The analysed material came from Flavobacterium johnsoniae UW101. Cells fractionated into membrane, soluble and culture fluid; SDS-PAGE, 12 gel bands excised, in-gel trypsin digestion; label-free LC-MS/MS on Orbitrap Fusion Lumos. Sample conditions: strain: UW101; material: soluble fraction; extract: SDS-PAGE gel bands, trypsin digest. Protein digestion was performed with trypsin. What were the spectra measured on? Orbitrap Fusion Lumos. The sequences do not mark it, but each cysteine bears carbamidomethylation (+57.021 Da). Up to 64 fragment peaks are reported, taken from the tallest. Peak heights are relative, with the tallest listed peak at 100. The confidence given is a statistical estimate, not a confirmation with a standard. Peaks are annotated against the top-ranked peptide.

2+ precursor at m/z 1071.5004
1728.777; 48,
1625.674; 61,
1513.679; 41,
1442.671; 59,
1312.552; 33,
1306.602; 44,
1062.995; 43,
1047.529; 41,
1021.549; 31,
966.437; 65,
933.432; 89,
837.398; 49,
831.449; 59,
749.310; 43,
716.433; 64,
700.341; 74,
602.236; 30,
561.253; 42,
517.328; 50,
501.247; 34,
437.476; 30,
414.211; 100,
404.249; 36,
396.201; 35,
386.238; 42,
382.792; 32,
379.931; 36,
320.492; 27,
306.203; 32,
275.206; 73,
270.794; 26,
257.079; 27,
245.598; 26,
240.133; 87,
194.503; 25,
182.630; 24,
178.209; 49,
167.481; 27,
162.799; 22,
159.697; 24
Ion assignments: 275.206 (y2), 404.249 (y3), 517.328 (y4), 716.433 (y6), 831.449 (y7), 1047.529 (y9), 1442.671 (y12), 1728.777 (y15), 933.432 (y16 2+), 414.211 (b3), 501.247 (b4), 700.341 (b6), 837.398 (b7), 966.437 (b8), 749.310 (b13 2+), 1625.674 (b14), 386.238 (y3-H2O), 396.201 (b3-H2O), 1062.995 (p-NH3 2+)
Sequences that fit:
* YLHSQAHEETDDAQIEKK, 99%
Modifications: none
Molecular formula: C91H140N26O34
Calculated monoisotopic mass: 2141.0025 Da
Precursor mass error: -7.6 ppm
Explained intensity: 60%
Bonds covered: 13 of 17
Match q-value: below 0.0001
Species: Flavobacterium johnsoniae
Neutral mass: 2140.986 Da
Order taken from the database: Y1-L2, Q5-A6, T10-D11